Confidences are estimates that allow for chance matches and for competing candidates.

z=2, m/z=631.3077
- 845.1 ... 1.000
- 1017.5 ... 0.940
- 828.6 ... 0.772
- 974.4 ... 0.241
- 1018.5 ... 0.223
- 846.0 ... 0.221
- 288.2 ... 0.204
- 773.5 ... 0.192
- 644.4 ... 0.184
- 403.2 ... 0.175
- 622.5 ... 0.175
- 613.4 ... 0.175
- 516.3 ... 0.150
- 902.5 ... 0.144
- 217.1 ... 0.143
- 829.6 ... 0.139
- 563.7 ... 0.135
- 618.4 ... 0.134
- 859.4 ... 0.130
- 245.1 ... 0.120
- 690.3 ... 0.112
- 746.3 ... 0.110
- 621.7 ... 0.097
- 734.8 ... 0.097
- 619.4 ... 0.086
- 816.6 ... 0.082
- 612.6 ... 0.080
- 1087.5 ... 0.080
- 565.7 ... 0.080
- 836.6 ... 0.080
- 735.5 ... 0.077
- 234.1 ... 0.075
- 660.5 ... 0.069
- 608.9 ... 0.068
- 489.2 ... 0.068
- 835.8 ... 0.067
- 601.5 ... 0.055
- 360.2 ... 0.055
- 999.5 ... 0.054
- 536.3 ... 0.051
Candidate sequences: {"MIDEEQLDIR": 0.99}
Modified residues: none
Molecular formula: C52H88N14O20S
Calculated mass: 1260.6020 Da
Error: -0.9 ppm
Bond coverage: 9 of 9
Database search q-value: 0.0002
Protein match: UPF0210 protein CD630_26260 (CD630_26260, Q182V9)
Position in protein: 12-21
Protein's organism: Clostridioides difficile
Precursor neutral mass: 1260.601 Da
Order not shown by the fragments: none
Interpreted peaks:
- 845.1 ... 1.000 (?)
- 1017.5 ... 0.940 (y8)
- 828.6 ... 0.772 (?)
- 974.4 ... 0.241 (b8)
- 1018.5 ... 0.223 (y8 isotope)
- 846.0 ... 0.221 (?)
- 288.2 ... 0.204 (y2)
- 773.5 ... 0.192 (y6)
- 644.4 ... 0.184 (y5)
- 403.2 ... 0.175 (y3)
- 622.5 ... 0.175 (parent-H2O++)
- 613.4 ... 0.175 (?)
- 516.3 ... 0.150 (y4)
- 902.5 ... 0.144 (y7)
- 217.1 ... 0.143 (a2)
- 829.6 ... 0.139 (?)
- 563.7 ... 0.135 (?)
- 618.4 ... 0.134 (b5)
- 859.4 ... 0.130 (b7)
- 245.1 ... 0.120 (b2)
- 690.3 ... 0.112 (?)
- 746.3 ... 0.110 (b6)
- 621.7 ... 0.097 (?)
- 734.8 ... 0.097 (?)
- 619.4 ... 0.086 (?)
- 816.6 ... 0.082 (?)
- 612.6 ... 0.080 (?)
- 1087.5 ... 0.080 (b9)
- 565.7 ... 0.080 (y9++)
- 836.6 ... 0.080 (?)
- 735.5 ... 0.077 (?)
- 234.1 ... 0.075 (?)
- 660.5 ... 0.069 (?)
- 608.9 ... 0.068 (?)
- 489.2 ... 0.068 (b4)
- 835.8 ... 0.067 (?)
- 601.5 ... 0.055 (?)
- 360.2 ... 0.055 (b3)
- 999.5 ... 0.054 (y8-H2O)
- 536.3 ... 0.051 (?)

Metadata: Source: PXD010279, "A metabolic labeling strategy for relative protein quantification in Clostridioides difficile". Sample from Clostridioides difficile 630. Cytosolic protein from sonicated cells, 14N sample mixed 1:1 with 15N heavy standard, SDS-PAGE with 10 gel slices, in-gel trypsin digestion, iRT peptides; nanoLC C18 80 min gradient, LTQ Orbitrap Velos Pro, top-20 DDA. Sample details: strain: 630Δerm; material: cells; extract: cytosolic protein fraction; medium: brain heart infusion (BHI) complex medium; time: late exponential phase; internal standard: 15N-labelled cells grown on 15N-CDCM. The protein sample was treated with trypsin for digestion. Run on LTQ Orbitrap Velos, fragmented with CID. Fragment masses are of low resolution, good to about 0.5 m/z.